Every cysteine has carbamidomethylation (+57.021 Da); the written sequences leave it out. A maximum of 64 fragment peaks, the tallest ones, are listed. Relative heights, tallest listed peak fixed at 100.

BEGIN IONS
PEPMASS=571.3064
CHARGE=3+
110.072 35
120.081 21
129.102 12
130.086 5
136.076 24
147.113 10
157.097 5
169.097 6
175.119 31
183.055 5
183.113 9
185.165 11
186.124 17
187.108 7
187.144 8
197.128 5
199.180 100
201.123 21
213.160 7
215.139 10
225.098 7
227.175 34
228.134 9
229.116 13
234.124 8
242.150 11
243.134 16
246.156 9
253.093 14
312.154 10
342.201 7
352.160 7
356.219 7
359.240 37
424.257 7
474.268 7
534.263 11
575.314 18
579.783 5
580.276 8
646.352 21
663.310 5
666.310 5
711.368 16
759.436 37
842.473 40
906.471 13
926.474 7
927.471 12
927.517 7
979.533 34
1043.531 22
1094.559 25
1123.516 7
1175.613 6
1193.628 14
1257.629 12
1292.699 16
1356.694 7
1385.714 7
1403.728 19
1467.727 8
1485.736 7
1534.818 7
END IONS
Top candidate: LLEVVDHM(ox)LATDIAR
ID confidence: high, 99%
Mass error: -0.1 ppm
Bond coverage: 13 of 14
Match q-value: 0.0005
Ion assignments:
- a2, 199.180
- y8-CH4SO, 842.473
- y7, 759.436
- y3, 359.240
- immonium H, 110.072
- b2, 227.175
- y9-CH4SO, 979.533
- y1, 175.119
- y10-CH4SO, 1094.559
- y9, 1043.531
- internal EV-CO, 201.123
- y6, 646.352
- y5, 575.314
- internal LE, 243.134
- y12-CH4SO, 1292.699
- internal DH, 253.093
- y11-CH4SO, 1193.628
- y8, 906.471
- internal EV, 229.116
- y11, 1257.629
- internal LE-CO, 215.139
- y2, 246.156
- y13-H2O, 1467.727
- y12, 1356.694
- y14-CH4SO, 1534.818
- y13, 1485.736
- internal LEV, 342.201
- y4, 474.268
- b3, 356.219
- internal VDH, 352.160
- internal DH-CO, 225.098
- y10(2+), 579.783

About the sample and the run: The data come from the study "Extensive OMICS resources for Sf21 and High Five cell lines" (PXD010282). Species listed for the study: Spodoptera frugiperda and Trichoplusia ni. Experimental condition: strain: Sf21; material: cells; extract: tryptic peptides, high pH reversed-phase prefractionated; method: MaxQuant Andromeda peak list, HCD FTMS. For digestion, trypsin was used. Fragment m/z values are singly charged equivalents where a charge could be assigned, and as recorded otherwise.